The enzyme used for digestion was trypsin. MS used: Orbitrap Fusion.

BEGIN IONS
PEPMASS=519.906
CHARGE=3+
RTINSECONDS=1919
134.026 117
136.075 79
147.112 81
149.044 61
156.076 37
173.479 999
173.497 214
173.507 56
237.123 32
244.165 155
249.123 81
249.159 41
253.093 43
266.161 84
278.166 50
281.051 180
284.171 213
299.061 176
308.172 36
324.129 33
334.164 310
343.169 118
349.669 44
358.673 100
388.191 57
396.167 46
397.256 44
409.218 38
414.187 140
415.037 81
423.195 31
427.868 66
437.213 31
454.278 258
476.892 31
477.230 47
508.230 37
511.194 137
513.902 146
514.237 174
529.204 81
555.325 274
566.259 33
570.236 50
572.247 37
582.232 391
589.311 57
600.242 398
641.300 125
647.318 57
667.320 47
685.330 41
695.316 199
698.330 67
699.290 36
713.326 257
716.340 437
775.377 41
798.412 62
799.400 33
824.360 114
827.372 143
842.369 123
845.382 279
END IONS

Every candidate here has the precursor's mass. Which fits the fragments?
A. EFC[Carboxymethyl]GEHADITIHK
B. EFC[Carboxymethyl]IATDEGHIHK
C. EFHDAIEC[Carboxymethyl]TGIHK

Answer: C, EFHDAIEC[Carboxymethyl]TGIHK.

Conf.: 99%
Peak assignments: 147.112 = y1 | 284.171 = y2 | 397.256 = y3 | 454.278 = y4 | 555.325 = y5 | 278.166 = y5(2+) | 716.340 = y6 | 358.673 = y6(2+) | 845.382 = y7 | 423.195 = y7(2+) | 641.300 = y11(2+) | 427.868 = y11(3+) | 476.892 = y12(3+) | 529.204 = b4 | 600.242 = b5 | 713.326 = b6 | 842.369 = b7 | 266.161 = y2-H2O | 698.330 = y6-H2O | 349.669 = y6-H2O(2+) | 827.372 = y7-H2O | 414.187 = y7-H2O(2+) | 396.167 = b3-H2O | 511.194 = b4-H2O | 582.232 = b5-H2O | 695.316 = b6-H2O | 824.360 = b7-H2O | 249.123 = a2 | 572.247 = a5 | 685.330 = a6 | 513.902 = precursor-H2O(3+) | 253.093 = HD internal | 308.172 = GIH internal | 324.129 = HDA internal | 409.218 = TGIH internal | 437.213 = HDAI internal | 477.230 = y12(3+)+i | 514.237 = precursor-H2O(3+)+i